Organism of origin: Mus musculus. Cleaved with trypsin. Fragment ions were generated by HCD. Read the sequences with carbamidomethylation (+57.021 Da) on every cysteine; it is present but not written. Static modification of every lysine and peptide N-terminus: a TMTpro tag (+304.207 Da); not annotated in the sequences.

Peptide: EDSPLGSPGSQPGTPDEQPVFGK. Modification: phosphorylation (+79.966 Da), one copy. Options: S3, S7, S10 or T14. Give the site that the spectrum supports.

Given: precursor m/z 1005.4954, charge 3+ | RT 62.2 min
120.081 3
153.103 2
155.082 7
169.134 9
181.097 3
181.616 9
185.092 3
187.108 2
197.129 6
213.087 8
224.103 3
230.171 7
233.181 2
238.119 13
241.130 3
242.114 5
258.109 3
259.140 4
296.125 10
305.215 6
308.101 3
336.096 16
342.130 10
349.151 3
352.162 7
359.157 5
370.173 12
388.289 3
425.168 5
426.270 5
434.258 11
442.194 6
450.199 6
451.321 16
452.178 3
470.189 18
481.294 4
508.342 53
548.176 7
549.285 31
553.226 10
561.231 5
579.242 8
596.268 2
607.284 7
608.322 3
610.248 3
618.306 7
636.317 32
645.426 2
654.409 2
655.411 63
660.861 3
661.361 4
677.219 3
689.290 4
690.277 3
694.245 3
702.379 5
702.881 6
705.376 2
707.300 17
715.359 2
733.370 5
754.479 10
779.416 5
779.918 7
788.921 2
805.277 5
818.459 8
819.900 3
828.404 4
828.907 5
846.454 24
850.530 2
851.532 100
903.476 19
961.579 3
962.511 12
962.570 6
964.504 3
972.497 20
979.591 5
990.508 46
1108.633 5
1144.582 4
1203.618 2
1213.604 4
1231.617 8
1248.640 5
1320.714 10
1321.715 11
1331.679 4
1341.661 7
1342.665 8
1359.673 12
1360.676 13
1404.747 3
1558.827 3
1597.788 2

A modification at T14 accounts for y12^2 at 828.404, b10 at 1231.617 and b11 at 1359.673, whereas one at S10 does not. Looking at b7 at 990.508, b10 at 1231.617 and b11 at 1359.673, the match is with T14, not with S7. The observation of b3 at 636.317, b5 at 846.454 and b7 at 990.508 is consistent with T14 and inconsistent with S3. Modified at T14: EDSPLGSPGSQPGT[Phospho]PDEQPVFGK.

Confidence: 0.99
Fragment matches: 120.08 [Imm-F], 155.08 [int(PG)], 169.13 [int(PV-28)], 185.09 [int(SP)], 197.13 [int(PV)], 213.09 [int(PD)], 224.10 [int(GSP-18)], 242.11 [int(GSP)], 258.11 [int(EQ)], 305.22 [cleaved tag], 336.10 [int(PGT[Phospho])], 342.13 [int(PDE)], 370.17 [int(PGSQ)], 426.27 [y5^2], 434.26 [b1], 451.32 [y1], 470.19 [int(PDEQ)], 508.34 [y2], 548.18 [int(PGT[Phospho]PD)], 549.29 [b2], 608.32 [a3], 618.31 [b3-18], 636.32 [b3], 655.41 [y3], 660.86 [y9^2], 661.36 [y9^2 isotope], 677.22 [int(PGT[Phospho]PDE)], 702.38 [y10-98^2], 702.88 [y10-98^2 isotope], 705.38 [a4], 715.36 [b4-18], 733.37 [b4], 754.48 [y4], 779.42 [y12-98^2], 779.92 [y12-98^2 isotope], 818.46 [a5], 828.40 [y12^2], 828.91 [y12^2 isotope], 846.45 [b5], 851.53 [y5], 903.48 [b6], 962.51 [a7], 962.57 [y6-17], 972.50 [b7-18], 979.59 [y6], 990.51 [b7], 1108.63 [y7], 1144.58 [b9], 1203.62 [a10], 1213.60 [b10-18], 1231.62 [b10], 1320.71 [y9], 1321.72 [y9 isotope], 1331.68 [a11], 1341.66 [b11-18], 1342.67 [b11-18 isotope], 1359.67 [b11], 1360.68 [b11 isotope]